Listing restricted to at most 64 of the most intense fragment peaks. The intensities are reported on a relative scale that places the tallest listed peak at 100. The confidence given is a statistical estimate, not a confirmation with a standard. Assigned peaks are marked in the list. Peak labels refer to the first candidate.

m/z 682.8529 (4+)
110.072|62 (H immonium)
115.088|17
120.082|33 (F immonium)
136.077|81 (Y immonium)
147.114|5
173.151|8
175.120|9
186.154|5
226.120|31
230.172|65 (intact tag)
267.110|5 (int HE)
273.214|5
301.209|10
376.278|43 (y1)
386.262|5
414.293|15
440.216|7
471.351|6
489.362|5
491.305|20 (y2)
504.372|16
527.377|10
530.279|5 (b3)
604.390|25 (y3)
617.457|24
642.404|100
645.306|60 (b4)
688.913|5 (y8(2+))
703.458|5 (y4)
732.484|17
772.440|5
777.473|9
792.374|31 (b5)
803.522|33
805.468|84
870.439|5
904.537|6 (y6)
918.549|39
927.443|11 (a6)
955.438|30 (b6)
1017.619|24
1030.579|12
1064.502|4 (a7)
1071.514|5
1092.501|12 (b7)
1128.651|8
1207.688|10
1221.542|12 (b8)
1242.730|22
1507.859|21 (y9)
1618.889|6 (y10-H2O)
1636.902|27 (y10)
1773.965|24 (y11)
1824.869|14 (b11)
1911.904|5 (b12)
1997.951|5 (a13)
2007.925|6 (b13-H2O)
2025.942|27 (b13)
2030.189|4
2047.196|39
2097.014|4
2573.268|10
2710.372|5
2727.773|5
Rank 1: [+229.1629]-EGNDFYHEMK[+229.1629]DSNVLDK[+229.1629] [high]
Elemental formula: C111[13C]12H189N26[15N]3O38S
Theoretical neutral mass: 2727.3783 Da
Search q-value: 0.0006
From protein: ATP synthase subunit beta (atpD, Q0K5M7)
Organism: Cupriavidus necator
Measured neutral mass: 2727.382 Da
Stretches of unproven order: E1-N3, K10-D11

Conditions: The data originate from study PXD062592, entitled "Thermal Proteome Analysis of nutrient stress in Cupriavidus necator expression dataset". Sample organism: Cupriavidus necator H16. Experimental condition: strain: H16; material: cells. The protease here was trypsin. For these measurements the instrument was Q Exactive. Peaks come from MaxQuant's processed lists, in which most multiply charged fragments are given as 1+.